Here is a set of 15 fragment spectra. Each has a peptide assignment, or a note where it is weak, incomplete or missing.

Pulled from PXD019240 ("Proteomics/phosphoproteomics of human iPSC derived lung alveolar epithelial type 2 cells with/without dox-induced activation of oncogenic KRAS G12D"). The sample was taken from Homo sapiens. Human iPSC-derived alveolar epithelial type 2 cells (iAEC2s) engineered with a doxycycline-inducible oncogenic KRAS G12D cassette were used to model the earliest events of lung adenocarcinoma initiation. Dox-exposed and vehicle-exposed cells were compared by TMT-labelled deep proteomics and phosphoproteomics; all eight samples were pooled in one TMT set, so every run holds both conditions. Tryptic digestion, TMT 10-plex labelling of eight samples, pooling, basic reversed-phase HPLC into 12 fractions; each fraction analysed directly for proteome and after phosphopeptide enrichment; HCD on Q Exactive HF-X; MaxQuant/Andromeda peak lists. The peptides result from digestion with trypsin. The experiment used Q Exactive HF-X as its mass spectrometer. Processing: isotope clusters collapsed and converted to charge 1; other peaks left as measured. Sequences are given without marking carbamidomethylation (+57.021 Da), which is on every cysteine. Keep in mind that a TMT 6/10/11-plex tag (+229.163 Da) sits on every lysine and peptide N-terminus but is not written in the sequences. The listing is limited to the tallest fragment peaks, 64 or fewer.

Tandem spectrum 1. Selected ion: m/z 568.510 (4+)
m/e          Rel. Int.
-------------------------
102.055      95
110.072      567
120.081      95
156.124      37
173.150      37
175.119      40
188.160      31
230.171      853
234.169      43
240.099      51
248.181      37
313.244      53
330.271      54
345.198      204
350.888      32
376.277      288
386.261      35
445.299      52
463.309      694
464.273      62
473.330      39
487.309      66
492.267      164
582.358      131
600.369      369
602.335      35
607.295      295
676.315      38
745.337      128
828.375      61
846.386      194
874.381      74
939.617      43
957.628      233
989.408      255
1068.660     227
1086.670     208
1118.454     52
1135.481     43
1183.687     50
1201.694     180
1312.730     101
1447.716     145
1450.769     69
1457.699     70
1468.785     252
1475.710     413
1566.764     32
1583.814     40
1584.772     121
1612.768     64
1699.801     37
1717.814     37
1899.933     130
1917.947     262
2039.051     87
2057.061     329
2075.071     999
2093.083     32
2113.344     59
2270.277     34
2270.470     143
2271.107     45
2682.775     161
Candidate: DFDS[Phospho]S[Phospho]EDEKHSK (confident)
Modifications: phosphorylation on S4 and phosphorylation on S5
Fragment matches:
* 230.17 = tag ion
* 463.31 = y2
* 110.07 = immonium H
* 600.37 = y3
* 607.30 = b3
* 376.28 = y1
* 957.63 = y4
* 1068.66 = y5-H2O
* 1086.67 = y5
* 345.20 = b1
* 1201.69 = y6
* 492.27 = b2
* 582.36 = y3-H2O
* 1312.73 = y7-H2O
* 120.08 = immonium F
* 102.06 = immonium E
* 487.31 = int EK
* 464.27 = a2
* 445.30 = y2-H2O
* 1183.69 = y6-H2O
* 939.62 = y4-H2O
* 676.32 = b4-H3PO4
* 602.34 = int DEK
* 1566.76 = y9-H3PO4

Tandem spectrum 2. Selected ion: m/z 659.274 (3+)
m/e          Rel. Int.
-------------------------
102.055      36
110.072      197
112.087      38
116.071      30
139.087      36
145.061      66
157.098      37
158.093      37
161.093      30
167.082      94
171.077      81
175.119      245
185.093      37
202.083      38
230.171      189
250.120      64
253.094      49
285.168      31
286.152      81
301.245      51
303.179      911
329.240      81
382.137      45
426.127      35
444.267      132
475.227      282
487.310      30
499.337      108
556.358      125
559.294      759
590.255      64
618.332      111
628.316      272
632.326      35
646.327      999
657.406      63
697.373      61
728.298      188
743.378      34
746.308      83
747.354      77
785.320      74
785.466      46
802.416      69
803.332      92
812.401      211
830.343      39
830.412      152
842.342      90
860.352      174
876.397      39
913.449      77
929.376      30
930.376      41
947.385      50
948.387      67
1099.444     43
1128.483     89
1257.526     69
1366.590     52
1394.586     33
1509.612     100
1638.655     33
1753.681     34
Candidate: VDDSPSTSGGSS[Phospho]DGDQR (tentative) or VDDSPSTSGGS[Phospho]SDGDQR (tentative)
Fragment matches, taking the likeliest candidate:
* 646.33 = b4
* 303.18 = y2
* 559.29 = b3
* 475.23 = y4
* 628.32 = b4-H2O
* 175.12 = y1
* 812.40 = b6-H2O
* 230.17 = tag ion
* 860.35 = y9-H3PO4
* 830.41 = b6
* 444.27 = b2
* 618.33 = a4
* 167.08 = int SP-H2O
* 803.33 = y8-H3PO4
* 746.31 = y7-H3PO4
* 286.15 = y2-NH3
* 329.24 = b1
* 913.45 = b7-H2O
* 802.42 = a6
* 145.06 = int SG
* 590.26 = y5
* 301.25 = a1
* 947.39 = y10-H3PO4
* 202.08 = int SGG
* 112.09 = immonium R-NH3
* 158.09 = y1-NH3
* 157.10 = int SP-CO
* 185.09 = int SP
* 743.38 = b5
* 285.17 = y2-H2O

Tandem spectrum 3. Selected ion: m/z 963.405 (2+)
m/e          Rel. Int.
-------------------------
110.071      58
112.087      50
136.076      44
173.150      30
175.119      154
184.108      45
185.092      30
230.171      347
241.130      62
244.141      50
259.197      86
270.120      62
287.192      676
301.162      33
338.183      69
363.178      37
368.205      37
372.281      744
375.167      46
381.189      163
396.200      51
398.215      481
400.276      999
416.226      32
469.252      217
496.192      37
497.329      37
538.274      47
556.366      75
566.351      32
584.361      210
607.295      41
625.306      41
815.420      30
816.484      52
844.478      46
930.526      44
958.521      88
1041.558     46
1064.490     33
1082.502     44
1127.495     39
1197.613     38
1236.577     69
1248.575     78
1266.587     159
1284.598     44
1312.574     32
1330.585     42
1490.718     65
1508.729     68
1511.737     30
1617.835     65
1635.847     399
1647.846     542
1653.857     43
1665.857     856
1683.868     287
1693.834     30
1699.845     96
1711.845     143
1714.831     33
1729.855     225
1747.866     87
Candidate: GLPSPYNM[Oxidation]SS[Phospho]APGS[Phospho]R (tentative) or GLPSPYNM[Oxidation]S[Phospho]SAPGS[Phospho]R (tentative)
Fragment matches, taking the likeliest candidate:
* 400.28 = b2
* 372.28 = a2
* 287.19 = b1
* 398.22 = y4-H3PO4
* 230.17 = tag ion
* 469.25 = y5-H3PO4
* 584.36 = b4
* 175.12 = y1
* 958.52 = b7
* 259.20 = a1
* 556.37 = a4
* 816.48 = a6
* 112.09 = immonium R-NH3
* 244.14 = y2-H3PO4
* 844.48 = b6
* 375.17 = int PYN
* 1041.56 = b8-CH4SO
* 136.08 = immonium Y
* 930.53 = a7
* 497.33 = b3
* 496.19 = y4
* 301.16 = y3-H3PO4
* 566.35 = b4-H2O
* 185.09 = int PS

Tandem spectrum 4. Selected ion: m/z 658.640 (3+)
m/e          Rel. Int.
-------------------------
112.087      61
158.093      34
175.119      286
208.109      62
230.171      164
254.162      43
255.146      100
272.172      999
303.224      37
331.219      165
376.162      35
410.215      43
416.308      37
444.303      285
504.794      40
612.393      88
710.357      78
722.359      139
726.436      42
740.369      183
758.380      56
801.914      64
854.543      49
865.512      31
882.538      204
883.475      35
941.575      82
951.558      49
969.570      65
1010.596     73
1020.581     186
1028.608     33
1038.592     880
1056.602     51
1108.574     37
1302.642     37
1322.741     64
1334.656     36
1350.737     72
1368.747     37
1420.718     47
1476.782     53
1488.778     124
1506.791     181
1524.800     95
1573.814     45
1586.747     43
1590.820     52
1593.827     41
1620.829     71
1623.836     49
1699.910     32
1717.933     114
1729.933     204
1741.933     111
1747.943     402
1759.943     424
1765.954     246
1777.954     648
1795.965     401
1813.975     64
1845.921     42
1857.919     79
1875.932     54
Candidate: TLPANRSS[Phospho]PSGASS[Phospho]PR (fairly confident)
Modifications: phosphorylation on S8 and phosphorylation on S14
Fragment matches:
* 272.17 = y2
* 1038.59 = b8-H3PO4
* 175.12 = y1
* 444.30 = b2
* 882.54 = b6
* 740.37 = y8-H3PO4
* 331.22 = b1
* 230.17 = tag ion
* 255.15 = y2-NH3
* 612.39 = b4
* 941.58 = a7
* 1350.74 = b12-H3PO4
* 969.57 = b7
* 112.09 = immonium R-NH3
* 854.54 = a6
* 951.56 = b7-H2O
* 254.16 = y2-H2O
* 726.44 = b5
* 303.22 = a1
* 1302.64 = b10-H2O
* 416.31 = a2
* 158.09 = y1-NH3
* 865.51 = b6-NH3

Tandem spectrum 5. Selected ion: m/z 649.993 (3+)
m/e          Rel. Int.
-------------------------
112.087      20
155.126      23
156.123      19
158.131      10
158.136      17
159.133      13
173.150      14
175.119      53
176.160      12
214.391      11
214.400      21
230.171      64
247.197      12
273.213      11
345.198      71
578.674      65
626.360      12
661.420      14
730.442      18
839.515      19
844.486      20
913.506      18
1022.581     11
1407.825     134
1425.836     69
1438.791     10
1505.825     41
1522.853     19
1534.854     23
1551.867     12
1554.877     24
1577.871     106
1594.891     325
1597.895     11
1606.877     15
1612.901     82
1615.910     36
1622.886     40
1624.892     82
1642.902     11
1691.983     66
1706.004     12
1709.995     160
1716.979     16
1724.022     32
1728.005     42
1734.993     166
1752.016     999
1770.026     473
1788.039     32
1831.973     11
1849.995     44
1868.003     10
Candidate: DHKS[Phospho]NS[Phospho]KER (fairly confident)
Modifications: phosphorylation on S4 and phosphorylation on S6
Fragment matches:
* 345.20 = b1
* 230.17 = tag ion
* 175.12 = y1
* 1505.83 = y8-H3PO4
* 844.49 = y5-H3PO4
* 112.09 = immonium R-NH3
* 839.52 = b3
* 730.44 = y4-H3PO4
* 661.42 = y3
* 1022.58 = b5-H3PO4

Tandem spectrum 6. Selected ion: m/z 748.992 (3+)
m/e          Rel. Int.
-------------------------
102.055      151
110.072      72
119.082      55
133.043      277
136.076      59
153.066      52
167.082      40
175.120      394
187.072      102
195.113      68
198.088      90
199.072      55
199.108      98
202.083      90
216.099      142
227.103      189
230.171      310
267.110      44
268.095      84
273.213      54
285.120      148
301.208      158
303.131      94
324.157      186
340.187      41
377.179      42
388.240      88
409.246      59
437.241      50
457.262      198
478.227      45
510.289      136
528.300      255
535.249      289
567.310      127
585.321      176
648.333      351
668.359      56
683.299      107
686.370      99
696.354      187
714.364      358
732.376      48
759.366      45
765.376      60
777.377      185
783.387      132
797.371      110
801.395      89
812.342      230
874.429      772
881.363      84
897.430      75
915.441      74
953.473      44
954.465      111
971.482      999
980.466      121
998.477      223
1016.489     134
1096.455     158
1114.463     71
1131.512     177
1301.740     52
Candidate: ASS[Phospho]AGESNTCPPEIGTSDR (fairly confident)
Modifications: phosphorylation on S3
Fragment matches:
* 971.48 = y9
* 874.43 = y8
* 175.12 = y1
* 714.36 = b6-H3PO4
* 648.33 = y6
* 230.17 = tag ion
* 535.25 = y5
* 133.04 = immonium C(cam)
* 528.30 = b4-H3PO4
* 812.34 = b6
* 457.26 = b3-H3PO4
* 227.10 = int PE
* 324.16 = int PPE
* 777.38 = y7
* 1131.51 = y10
* 585.32 = b5-H3PO4
* 1096.46 = b9-H2O
* 301.21 = b1
* 102.06 = immonium E
* 285.12 = int SNT-H2O
* 216.10 = int NT
* 1016.49 = b9-H3PO4
* 954.47 = y9-NH3
* 683.30 = b5
* 187.07 = int GE
* 199.11 = int PE-CO
* 303.13 = int SNT
* 198.09 = int NT-H2O
* 202.08 = int SN
* 801.40 = b7-H3PO4
* 388.24 = b2
* 881.36 = b7-H2O
* 915.44 = b8-H3PO4
* 1114.46 = b9
* 195.11 = int PP
* 273.21 = a1
* 437.24 = int PPEI
* 759.37 = y7-H2O
* 478.23 = y4
* 953.47 = y9-H2O
* 377.18 = y3
* 340.19 = int PEI

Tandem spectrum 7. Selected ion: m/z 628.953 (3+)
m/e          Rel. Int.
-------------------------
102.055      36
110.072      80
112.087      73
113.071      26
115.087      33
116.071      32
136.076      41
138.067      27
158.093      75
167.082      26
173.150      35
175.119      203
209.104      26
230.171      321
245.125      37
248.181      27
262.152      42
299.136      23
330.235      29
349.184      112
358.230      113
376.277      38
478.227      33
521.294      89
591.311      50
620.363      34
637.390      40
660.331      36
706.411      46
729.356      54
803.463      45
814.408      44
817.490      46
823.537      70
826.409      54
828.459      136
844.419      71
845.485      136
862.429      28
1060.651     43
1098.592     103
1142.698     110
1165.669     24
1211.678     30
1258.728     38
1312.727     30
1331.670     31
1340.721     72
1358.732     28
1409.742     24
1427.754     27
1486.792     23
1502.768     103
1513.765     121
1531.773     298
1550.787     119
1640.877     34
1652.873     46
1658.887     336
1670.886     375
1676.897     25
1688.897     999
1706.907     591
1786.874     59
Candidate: QYVS[Phospho]RPSS[Phospho]LESSR (leaning) or QYVS[Phospho]RPS[Phospho]SLESSR (doubtful)
Fragment matches, taking the likeliest candidate:
* 230.17 = tag ion
* 175.12 = y1
* 845.49 = b5-H3PO4
* 358.23 = b1
* 349.18 = y3
* 521.29 = b2
* 158.09 = y1-NH3
* 112.09 = immonium R-NH3
* 844.42 = y8-H3PO4
* 591.31 = y5
* 262.15 = y2
* 136.08 = immonium Y
* 245.13 = y2-NH3
* 102.06 = immonium E
* 660.33 = y6-H3PO4
* 620.36 = b3
* 478.23 = y4
* 330.24 = a1

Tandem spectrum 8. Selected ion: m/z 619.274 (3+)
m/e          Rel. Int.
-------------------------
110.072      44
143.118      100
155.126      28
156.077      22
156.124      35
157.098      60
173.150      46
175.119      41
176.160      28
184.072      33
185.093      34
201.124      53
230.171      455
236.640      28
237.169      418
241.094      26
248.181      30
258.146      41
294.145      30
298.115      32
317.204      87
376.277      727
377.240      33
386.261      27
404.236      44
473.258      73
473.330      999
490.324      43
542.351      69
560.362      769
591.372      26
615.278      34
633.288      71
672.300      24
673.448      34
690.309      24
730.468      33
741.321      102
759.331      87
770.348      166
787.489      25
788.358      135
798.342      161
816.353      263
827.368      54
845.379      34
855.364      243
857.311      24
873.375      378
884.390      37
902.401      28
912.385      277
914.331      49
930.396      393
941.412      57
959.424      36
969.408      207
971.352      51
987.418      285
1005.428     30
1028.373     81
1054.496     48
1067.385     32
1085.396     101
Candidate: SSS[Phospho]CGS[Phospho]GGGGISPK (fairly confident)
Modifications: phosphorylation on S3 and phosphorylation on S6
Fragment matches:
* 473.33 = y2
* 560.36 = y3
* 376.28 = y1
* 230.17 = tag ion
* 237.17 = y2++
* 1085.40 = b10-H3PO4
* 317.20 = b1
* 1028.37 = b9-H3PO4
* 473.26 = b3-H3PO4
* 633.29 = b4-H3PO4
* 542.35 = y3-H2O
* 157.10 = int SP-CO
* 201.12 = int IS
* 971.35 = b8-H3PO4
* 914.33 = b7-H3PO4
* 404.24 = b2
* 258.15 = int GIS
* 673.45 = y4
* 185.09 = int SP
* 730.47 = y5
* 787.49 = y6
* 690.31 = b5-H3PO4
* 857.31 = b6-H3PO4

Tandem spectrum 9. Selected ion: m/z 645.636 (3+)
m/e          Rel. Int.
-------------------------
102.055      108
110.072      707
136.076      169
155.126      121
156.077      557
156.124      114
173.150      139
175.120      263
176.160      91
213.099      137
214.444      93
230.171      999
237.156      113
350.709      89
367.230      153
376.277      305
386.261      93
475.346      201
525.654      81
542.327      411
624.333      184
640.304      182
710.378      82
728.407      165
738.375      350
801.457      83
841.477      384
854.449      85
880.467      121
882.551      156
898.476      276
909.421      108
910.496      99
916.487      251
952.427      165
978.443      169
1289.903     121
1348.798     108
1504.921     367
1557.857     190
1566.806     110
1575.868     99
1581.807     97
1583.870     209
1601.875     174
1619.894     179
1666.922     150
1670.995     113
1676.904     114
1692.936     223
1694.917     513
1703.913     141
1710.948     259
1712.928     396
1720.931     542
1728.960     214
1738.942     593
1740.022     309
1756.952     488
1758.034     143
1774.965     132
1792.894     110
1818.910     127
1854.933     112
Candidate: SRS[Phospho]WTS[Phospho]PKSSGH (leaning) or S[Phospho]RSWTS[Phospho]PKSSGH (doubtful) or SRS[Phospho]WT[Phospho]SPKSSGH (doubtful)
Fragment matches, taking the likeliest candidate:
* 230.17 = tag ion
* 110.07 = immonium H
* 156.08 = y1
* 542.33 = b3-H3PO4
* 841.48 = y6
* 640.30 = b3
* 728.41 = b4-H3PO4
* 213.10 = y2
* 237.16 = b2++
* 909.42 = b5-H2O
* 910.50 = y7-H3PO4

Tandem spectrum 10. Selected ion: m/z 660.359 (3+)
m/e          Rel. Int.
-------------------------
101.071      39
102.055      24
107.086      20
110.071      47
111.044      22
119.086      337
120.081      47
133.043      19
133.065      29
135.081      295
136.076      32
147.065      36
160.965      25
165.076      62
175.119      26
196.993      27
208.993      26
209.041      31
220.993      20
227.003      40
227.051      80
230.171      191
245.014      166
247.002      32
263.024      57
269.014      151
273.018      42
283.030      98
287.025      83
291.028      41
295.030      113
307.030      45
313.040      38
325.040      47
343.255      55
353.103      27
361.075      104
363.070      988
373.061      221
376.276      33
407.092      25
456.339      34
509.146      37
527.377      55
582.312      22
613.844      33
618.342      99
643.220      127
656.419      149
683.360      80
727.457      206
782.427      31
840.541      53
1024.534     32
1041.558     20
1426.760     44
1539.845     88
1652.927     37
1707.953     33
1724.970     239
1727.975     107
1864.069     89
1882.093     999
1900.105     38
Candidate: LLAEALNQVTQRAS[Phospho]R (tentative) or LLAEALNQVT[Phospho]QRASR (doubtful)
Fragment matches, taking the likeliest candidate:
* 727.46 = b5
* 230.17 = tag ion
* 656.42 = b4
* 527.38 = b3
* 343.26 = b1
* 840.54 = b6
* 101.07 = immonium Q
* 456.34 = b2
* 175.12 = y1
* 102.06 = immonium E
* 1041.56 = y9-H3PO4

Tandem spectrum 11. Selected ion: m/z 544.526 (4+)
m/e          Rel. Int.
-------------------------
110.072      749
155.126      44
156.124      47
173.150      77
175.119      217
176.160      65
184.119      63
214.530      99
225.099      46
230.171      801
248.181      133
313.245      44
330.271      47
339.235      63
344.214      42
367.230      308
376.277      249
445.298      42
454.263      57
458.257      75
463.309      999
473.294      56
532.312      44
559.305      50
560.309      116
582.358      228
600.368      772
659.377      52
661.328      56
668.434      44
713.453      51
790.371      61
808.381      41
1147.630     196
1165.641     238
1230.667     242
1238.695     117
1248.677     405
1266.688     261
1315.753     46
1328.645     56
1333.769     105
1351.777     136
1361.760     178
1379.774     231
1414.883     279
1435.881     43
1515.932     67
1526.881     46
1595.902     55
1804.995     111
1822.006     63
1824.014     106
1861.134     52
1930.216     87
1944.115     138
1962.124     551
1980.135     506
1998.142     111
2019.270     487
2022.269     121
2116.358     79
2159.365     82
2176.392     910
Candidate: HSS[Phospho]SS[Phospho]EKTLHSK (doubtful) or HSS[Phospho]S[Phospho]SEKTLHSK (doubtful) or HSSS[Phospho]S[Phospho]EKTLHSK (doubtful) or HSSSS[Phospho]EKT[Phospho]LHSK (doubtful)
Fragment matches, taking the likeliest candidate:
* 463.31 = y2
* 230.17 = tag ion
* 600.37 = y3
* 110.07 = immonium H
* 367.23 = b1
* 376.28 = y1
* 582.36 = y3-H2O
* 339.24 = a1
* 184.12 = b1++
* 454.26 = b2
* 713.45 = y4
* 445.30 = y2-H2O

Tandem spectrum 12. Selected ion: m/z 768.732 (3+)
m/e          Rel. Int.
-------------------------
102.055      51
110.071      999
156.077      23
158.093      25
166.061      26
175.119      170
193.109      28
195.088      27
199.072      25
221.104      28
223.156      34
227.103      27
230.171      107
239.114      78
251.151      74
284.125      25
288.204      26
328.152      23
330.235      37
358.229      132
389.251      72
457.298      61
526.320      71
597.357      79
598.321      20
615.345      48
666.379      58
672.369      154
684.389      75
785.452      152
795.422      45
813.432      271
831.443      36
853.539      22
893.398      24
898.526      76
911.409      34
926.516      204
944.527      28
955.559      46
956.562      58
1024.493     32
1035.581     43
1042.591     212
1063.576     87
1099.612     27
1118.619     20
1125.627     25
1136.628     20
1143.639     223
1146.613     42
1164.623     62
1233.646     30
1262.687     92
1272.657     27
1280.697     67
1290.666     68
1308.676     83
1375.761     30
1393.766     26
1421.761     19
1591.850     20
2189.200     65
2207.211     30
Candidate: QVS[Phospho]ASELHTSGILGPETLR (fairly confident) or QVSAS[Phospho]ELHTSGILGPETLR (doubtful)
Modifications: phosphorylation on S3
Fragment matches, taking the likeliest candidate:
* 110.07 = immonium H
* 813.43 = b6-H3PO4
* 1143.64 = y11
* 1042.59 = y10
* 926.52 = b7-H3PO4
* 175.12 = y1
* 672.37 = y6
* 785.45 = y7
* 358.23 = b1
* 230.17 = tag ion
* 1262.69 = y12-H2O
* 1063.58 = b8-H3PO4
* 1308.68 = b11-H3PO4
* 597.36 = b4-H3PO4
* 239.11 = int HT
* 684.39 = b5-H3PO4
* 251.15 = int LH
* 389.25 = y3
* 526.32 = b3-H3PO4
* 1280.70 = y12
* 1164.62 = b9-H3PO4
* 457.30 = b2
* 102.06 = immonium E
* 615.35 = y5
* 955.56 = y9
* 330.24 = a1
* 223.16 = int LH-CO
* 911.41 = b6
* 1024.49 = b7
* 1375.76 = y13-H2O
* 221.10 = int HT-H2O
* 227.10 = int PE
* 288.20 = y2
* 1125.63 = y11-H2O
* 284.13 = int GPE
* 158.09 = y1-NH3
* 893.40 = b6-H2O
* 328.15 = int PET
* 598.32 = y5-NH3
* 1421.76 = b12-H3PO4

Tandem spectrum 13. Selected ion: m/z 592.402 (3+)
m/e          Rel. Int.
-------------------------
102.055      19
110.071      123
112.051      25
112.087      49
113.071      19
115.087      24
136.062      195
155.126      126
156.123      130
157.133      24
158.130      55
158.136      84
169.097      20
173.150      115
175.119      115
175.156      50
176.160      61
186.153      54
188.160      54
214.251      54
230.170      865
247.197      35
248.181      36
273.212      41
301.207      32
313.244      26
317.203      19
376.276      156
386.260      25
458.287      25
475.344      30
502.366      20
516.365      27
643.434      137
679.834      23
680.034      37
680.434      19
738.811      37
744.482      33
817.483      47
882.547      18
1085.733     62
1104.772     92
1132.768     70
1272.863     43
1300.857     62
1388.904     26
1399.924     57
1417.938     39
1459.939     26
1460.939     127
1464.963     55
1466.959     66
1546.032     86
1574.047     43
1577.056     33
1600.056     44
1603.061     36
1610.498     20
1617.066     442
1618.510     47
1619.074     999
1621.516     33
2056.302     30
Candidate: SKKTPAVK (fairly confident)
Modifications: only the fixed ones
Fragment matches:
* 230.17 = tag ion
* 376.28 = y1
* 643.43 = y4
* 1104.77 = a4
* 1132.77 = b4
* 1300.86 = b6
* 1399.92 = b7
* 1272.86 = a6
* 744.48 = y5
* 475.34 = y2
* 516.37 = b3++
* 317.20 = b1

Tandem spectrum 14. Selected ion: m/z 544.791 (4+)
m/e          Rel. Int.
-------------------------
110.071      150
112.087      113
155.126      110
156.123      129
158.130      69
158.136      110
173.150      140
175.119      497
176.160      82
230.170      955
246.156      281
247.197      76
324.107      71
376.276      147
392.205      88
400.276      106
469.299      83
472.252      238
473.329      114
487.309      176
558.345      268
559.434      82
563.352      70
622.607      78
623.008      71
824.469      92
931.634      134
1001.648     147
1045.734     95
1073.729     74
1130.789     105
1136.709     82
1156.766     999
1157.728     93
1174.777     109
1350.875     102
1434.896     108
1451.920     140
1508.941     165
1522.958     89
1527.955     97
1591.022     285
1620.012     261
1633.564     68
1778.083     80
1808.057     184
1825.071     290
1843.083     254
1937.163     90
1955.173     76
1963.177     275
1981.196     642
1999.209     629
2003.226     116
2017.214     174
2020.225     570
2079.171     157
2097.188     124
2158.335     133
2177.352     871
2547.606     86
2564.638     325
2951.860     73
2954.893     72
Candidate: KEKTPAT[Phospho]T[Phospho]PEAR (leaning) or KEKT[Phospho]PATT[Phospho]PEAR (doubtful)
Fragment matches, taking the likeliest candidate:
* 1156.77 = b4-H2O
* 230.17 = tag ion
* 175.12 = y1
* 246.16 = y2
* 472.25 = y4
* 112.09 = immonium R-NH3
* 1174.78 = b4
* 1045.73 = a3
* 559.43 = a1
* 1073.73 = b3

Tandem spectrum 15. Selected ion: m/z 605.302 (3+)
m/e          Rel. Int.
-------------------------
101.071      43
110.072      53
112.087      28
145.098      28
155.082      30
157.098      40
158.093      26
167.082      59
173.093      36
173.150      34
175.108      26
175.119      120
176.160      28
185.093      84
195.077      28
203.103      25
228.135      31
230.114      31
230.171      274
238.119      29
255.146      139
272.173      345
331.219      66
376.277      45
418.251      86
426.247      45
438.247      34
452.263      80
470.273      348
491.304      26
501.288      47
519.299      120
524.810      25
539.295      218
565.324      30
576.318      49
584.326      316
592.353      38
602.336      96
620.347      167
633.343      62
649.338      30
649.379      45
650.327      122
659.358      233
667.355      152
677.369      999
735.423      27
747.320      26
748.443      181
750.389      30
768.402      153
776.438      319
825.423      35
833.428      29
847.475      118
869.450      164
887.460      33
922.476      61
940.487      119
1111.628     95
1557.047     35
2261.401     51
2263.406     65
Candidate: TSTTGVATTQS[Phospho]PTPR (fairly confident)
Modifications: phosphorylation on S11
Fragment matches:
* 677.37 = b5
* 470.27 = y4
* 272.17 = y2
* 776.44 = b6
* 230.17 = tag ion
* 659.36 = b5-H2O
* 539.30 = y5-H3PO4
* 748.44 = a6
* 620.35 = b4
* 869.45 = y8-H3PO4
* 768.40 = y7-H3PO4
* 667.36 = y6-H3PO4
* 255.15 = y2-NH3
* 175.12 = y1
* 519.30 = b3
* 940.49 = y9-H3PO4
* 847.48 = b7
* 602.34 = b4-H2O
* 418.25 = b2
* 185.09 = int TT-H2O
* 452.26 = y4-H2O
* 331.22 = b1
* 501.29 = b3-H2O
* 649.38 = a5
* 101.07 = immonium Q
* 157.10 = int GV
* 592.35 = a4
* 173.09 = int AT
* 228.14 = int GVA
* 230.11 = int TQ
* 155.08 = int AT-H2O
* 112.09 = immonium R-NH3
* 145.10 = int AT-CO
* 158.09 = y1-NH3
* 491.30 = a3
* 747.32 = y6-H2O
* 175.11 = int TT-CO
* 203.10 = int TT